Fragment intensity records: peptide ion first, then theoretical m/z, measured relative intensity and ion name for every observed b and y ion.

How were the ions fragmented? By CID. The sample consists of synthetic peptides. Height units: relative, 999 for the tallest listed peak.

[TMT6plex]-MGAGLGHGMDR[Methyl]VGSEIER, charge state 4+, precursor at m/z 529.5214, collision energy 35
175.119 60 y1
361.211 20 b1
395.209 10 y7²⁺
402.536 10 y10³⁺
417.246 70 y3
418.232 50 b2
421.543 10 y11³⁺
427.231 210 b7²⁺
442.892 40 b11³⁺
455.742 80 b8²⁺
467.230 999 y12³⁺
480.267 300 y8²⁺
486.237 390 y13³⁺
489.269 80 b3
494.922 40 b13³⁺
521.262 80 b9²⁺
523.932 20 y14³⁺
537.781 20 y9²⁺
542.939 50 y15³⁺
546.288 360 y4
566.947 180 b15³⁺
578.776 70 b10²⁺
585.625 40 y17³⁺
603.301 190 y10²⁺
604.641 60 b16³⁺
631.812 959 y11²⁺
647.656 110 b17³⁺
659.375 220 b5
663.834 20 b11²⁺
690.342 70 y6
700.341 350 y12²⁺
713.368 20 b12²⁺
716.396 519 b6
728.852 380 y13²⁺
785.395 20 y14²⁺
789.410 30 y7
849.916 70 b15²⁺
877.934 30 y17²⁺
906.458 20 b16²⁺

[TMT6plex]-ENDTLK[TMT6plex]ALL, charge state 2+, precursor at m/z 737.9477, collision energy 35
359.213 50 b1
473.256 30 b2
558.845 30 y8²⁺
580.340 320 b6²⁺
588.283 430 b3
615.858 709 b7²⁺
672.400 999 b8²⁺
673.481 420 y4
689.330 50 b4
786.565 30 y5
802.414 40 b5
887.613 360 y6
1002.640 30 y7
1116.683 70 y8

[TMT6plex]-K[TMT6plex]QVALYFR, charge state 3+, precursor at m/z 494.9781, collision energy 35
175.119 110 y1
294.218 170 b1²⁺
322.187 20 y2
358.247 290 b2²⁺
407.781 380 b3²⁺
443.300 330 b4²⁺
485.251 70 y3
499.842 450 b5²⁺
581.373 999 b6²⁺
587.428 30 b1
598.335 80 y4
654.908 450 b7²⁺
669.372 200 y5
768.440 70 y6
896.499 60 y7

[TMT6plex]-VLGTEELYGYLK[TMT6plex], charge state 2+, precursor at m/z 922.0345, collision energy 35
329.239 400 b1
376.276 519 y1
442.323 360 b2
489.360 390 y2
499.344 210 b3
557.821 10 y7²⁺
600.392 190 b4
652.423 250 y3
701.377 80 y10²⁺
709.445 999 y4
729.434 420 b5
757.919 20 y11²⁺
858.477 729 b6
872.508 779 y5
971.561 669 b7
985.592 460 y6
1114.635 430 y7
1134.624 539 b8
1191.646 250 b9
1243.677 240 y8
1344.725 160 y9
1354.709 300 b10
1401.746 579 y10
1467.793 320 b11
1514.830 679 y11

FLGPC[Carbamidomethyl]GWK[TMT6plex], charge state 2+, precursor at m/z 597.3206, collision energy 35
261.160 20 b2
318.181 10 b3
376.276 340 y1
390.207 40 y4²⁺
415.234 10 b4
438.734 440 y5²⁺
467.244 999 y6²⁺
523.786 70 y7²⁺
562.355 110 y2
575.265 130 b5
619.377 210 y3
632.286 30 b6
779.407 60 y4
818.365 100 b7
876.460 40 y5
933.481 110 y6

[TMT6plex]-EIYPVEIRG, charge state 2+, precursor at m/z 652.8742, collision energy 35
232.140 20 y2
345.224 819 y3
359.213 270 b1
472.297 280 b2
473.771 40 y8²⁺
474.267 20 y4
573.336 10 y5
615.358 260 b8²⁺
635.360 549 b3
670.388 250 y6
732.413 40 b4
831.481 240 b5
833.452 280 y7
946.536 270 y8
960.524 999 b6
1073.608 60 b7

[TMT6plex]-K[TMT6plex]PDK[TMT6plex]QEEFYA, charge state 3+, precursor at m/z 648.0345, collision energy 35
253.118 64 y2
294.218 213 b1²⁺
400.187 999 y3
578.886 85 b4²⁺
587.428 191 b1
629.811 106 y8²⁺
678.338 43 y9²⁺
707.437 170 b6²⁺
771.958 638 b7²⁺
799.508 106 b3
845.493 404 b8²⁺
927.024 43 b9²⁺
1143.588 234 y7
1355.668 128 y9

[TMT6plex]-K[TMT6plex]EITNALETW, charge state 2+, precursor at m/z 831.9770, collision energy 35
306.145 40 y2
522.826 190 b5²⁺
558.345 500 b6²⁺
587.428 30 b1
614.887 569 b7²⁺
679.408 989 b8²⁺
716.471 110 b2
729.932 999 b9²⁺
930.602 40 b4
1044.645 50 b5
1115.682 70 b6
1228.767 110 b7
1357.809 110 b8

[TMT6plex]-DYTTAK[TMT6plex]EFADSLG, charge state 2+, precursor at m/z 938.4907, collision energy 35
345.197 50 b1
508.260 20 b2
569.829 50 b6²⁺
609.308 50 b3
634.340 100 y10²⁺
684.864 10 y11²⁺
707.885 120 b8²⁺
710.356 30 b4
738.330 40 y7
743.403 110 b9²⁺
766.396 390 y12²⁺
781.393 40 b5
800.917 999 b10²⁺
844.433 310 b11²⁺
900.975 340 b12²⁺
1095.588 20 y8
1138.651 20 b6
1166.625 20 y9
1267.693 30 b7
1368.721 20 y11
1531.784 40 y12

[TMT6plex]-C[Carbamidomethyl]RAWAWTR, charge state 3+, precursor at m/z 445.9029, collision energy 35
175.119 337 y1
231.627 22 y3²⁺
267.145 22 y4²⁺
273.655 456 b2²⁺
276.167 163 y2
309.173 119 b3²⁺
360.185 22 y5²⁺
390.201 130 b1
395.703 11 y6²⁺
402.213 119 b4²⁺
437.731 239 b5²⁺
462.246 640 y3
473.754 43 y7²⁺
530.771 576 b6²⁺
533.283 815 y4
546.302 54 b2
581.295 999 b7²⁺
617.339 33 b3
719.362 293 y5
790.399 217 y6
803.418 11 b4
874.456 65 b5

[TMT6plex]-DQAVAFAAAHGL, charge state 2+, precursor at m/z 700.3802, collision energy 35
326.182 270 y3
343.685 40 y7²⁺
345.197 40 b1
397.219 50 y4
468.257 90 y5
473.256 30 b2
528.285 20 y11²⁺
539.294 70 y6
544.293 100 b3
606.322 769 b10²⁺
634.833 929 b11²⁺
643.361 290 b4
686.362 60 y7
714.398 190 b5
757.399 50 y8
856.468 20 y9
861.467 150 b6
927.505 20 y10
932.504 220 b7
1003.541 350 b8
1055.563 20 y11
1074.578 999 b9

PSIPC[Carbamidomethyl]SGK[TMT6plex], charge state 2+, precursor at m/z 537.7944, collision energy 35
185.092 50 b2
298.176 150 b3
340.684 20 y4²⁺
376.276 30 y1
389.210 939 y5²⁺
395.229 20 b4
433.297 80 y2
445.752 220 y6²⁺
489.268 20 y7²⁺
520.329 270 y3
555.260 10 b5
642.292 10 b6
680.360 50 y4
777.413 999 y5
890.497 10 y6